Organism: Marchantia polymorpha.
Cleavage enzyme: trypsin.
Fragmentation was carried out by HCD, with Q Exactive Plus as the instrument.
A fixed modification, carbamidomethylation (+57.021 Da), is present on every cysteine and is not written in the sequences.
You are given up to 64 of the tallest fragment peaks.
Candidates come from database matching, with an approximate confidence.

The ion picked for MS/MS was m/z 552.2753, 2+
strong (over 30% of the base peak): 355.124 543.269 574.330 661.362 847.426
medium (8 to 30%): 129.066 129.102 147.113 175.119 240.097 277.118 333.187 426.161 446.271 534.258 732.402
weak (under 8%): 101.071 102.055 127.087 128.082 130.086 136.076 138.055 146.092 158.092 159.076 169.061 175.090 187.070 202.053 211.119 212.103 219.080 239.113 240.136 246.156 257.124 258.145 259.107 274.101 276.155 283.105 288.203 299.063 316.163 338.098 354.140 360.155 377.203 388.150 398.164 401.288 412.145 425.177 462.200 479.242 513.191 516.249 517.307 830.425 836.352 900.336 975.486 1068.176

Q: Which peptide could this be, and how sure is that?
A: QQDASGALSAR
Conf.: very high
Also possible: none close

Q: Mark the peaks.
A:
* 175.12 = y1
* 246.16 = y2
* 333.19 = y3
* 446.27 = y4
* 517.31 = y5
* 574.33 = y6
* 661.36 = y7
* 732.40 = y8
* 847.43 = y9
* 975.49 = y10
* 257.12 = b2
* 158.09 = y1-NH3
* 316.16 = y3-NH3
* 479.24 = y10-H2O(2+)
* 239.11 = b2-H2O
* 240.10 = b2-NH3
* 354.14 = b3-H2O
* 355.12 = b3-NH3
* 425.18 = b4-H2O
* 426.16 = b4-NH3
* 513.19 = b5-NH3
* 101.07 = a1
* 543.27 = p-H2O(2+)
* 129.07 = internal GA
* 159.08 = internal AS
* 187.07 = internal DA
* 274.10 = internal DAS